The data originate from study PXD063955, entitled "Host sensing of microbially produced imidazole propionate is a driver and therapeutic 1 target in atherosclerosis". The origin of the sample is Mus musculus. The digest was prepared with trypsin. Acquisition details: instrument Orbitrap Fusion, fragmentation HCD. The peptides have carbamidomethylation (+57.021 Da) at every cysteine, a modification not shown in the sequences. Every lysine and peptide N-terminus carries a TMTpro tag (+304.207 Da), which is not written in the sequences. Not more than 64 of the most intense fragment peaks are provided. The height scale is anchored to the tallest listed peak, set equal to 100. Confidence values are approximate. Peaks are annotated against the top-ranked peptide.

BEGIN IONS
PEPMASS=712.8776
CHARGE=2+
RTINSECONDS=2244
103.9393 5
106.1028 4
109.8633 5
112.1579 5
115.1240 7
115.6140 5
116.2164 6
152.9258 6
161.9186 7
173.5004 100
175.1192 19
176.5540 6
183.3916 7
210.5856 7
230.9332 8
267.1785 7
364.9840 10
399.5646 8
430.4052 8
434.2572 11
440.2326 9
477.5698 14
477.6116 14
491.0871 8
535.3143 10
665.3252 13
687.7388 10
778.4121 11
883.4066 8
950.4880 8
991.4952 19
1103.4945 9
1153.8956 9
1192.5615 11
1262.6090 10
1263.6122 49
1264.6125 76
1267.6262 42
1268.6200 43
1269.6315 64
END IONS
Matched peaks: 175.1192 (y1), 991.4952 (y9), 665.3252 (b3), 434.2572 (b1), 778.4121 (b4), 950.4880 (b6)
Peptide candidates:
  EACLTATAQR 90%
Molecular formula: C52[13C]7H102N16[15N]2O20S | Monoisotopic mass: 1423.7414 Da | Cleavages seen: 5 of 9 | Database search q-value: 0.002 | Source protein: DDB1- and CUL4-associated factor 5 (Dcaf5, Q80T85) | Protein positions: 709-718 | Taxon: Mus musculus | Residues the ladder does not order: A2-C3, T5-A6, T7-Q9